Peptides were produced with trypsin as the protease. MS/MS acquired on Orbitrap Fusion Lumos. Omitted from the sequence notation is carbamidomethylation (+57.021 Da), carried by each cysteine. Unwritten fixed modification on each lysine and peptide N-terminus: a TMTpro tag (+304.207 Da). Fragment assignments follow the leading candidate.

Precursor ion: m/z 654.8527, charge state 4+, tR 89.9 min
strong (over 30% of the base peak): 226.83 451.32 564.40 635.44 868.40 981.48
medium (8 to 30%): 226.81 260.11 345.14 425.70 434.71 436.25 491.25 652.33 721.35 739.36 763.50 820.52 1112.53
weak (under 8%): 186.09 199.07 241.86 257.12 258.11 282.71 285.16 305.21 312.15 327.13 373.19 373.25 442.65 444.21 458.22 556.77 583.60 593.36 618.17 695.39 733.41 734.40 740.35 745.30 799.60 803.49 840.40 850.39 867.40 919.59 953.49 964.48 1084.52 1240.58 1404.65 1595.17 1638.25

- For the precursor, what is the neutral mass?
  The expression (m/z − 1.00728) × 4 evaluates to 2615.382 Da.

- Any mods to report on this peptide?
  No, nothing to report.

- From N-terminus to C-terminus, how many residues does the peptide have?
  Number of residues: 18.

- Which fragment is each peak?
  451.32	y1
868.40	b5
981.48	b6
564.40	y2
635.44	y3
820.52	y5
1112.53	b7
652.33	b3
739.36	b4
721.35	b4-H2O
345.14	internal SEQ
260.11	internal MQ
436.25	b1
763.50	y4
840.40	a5
1240.58	b8
258.11	internal EQ
850.39	b5-H2O
373.19	internal LMQ
919.59	y6
803.49	y5-NH3
186.09	internal GQ
305.21	intact tag
285.16	internal QVG
282.71	y2++
257.12	internal GQA
444.21	internal SEQV
327.13	internal SEQ-H2O
953.49	a6
458.22	internal QLSE

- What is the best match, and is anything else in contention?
  MTDSELMQLSEQVGQALK
Assignment confidence: firm, 99%

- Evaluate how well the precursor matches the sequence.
  By calculation the m/z is 654.8522, which means an error of +0.8 ppm.

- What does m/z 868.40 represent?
  The ion b5 gives the peak at m/z 868.40; it corresponds to the first 5 residues (MTDSE), charge 1+.

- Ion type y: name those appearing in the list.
  y1, y2, y3, y4, y5 and y6.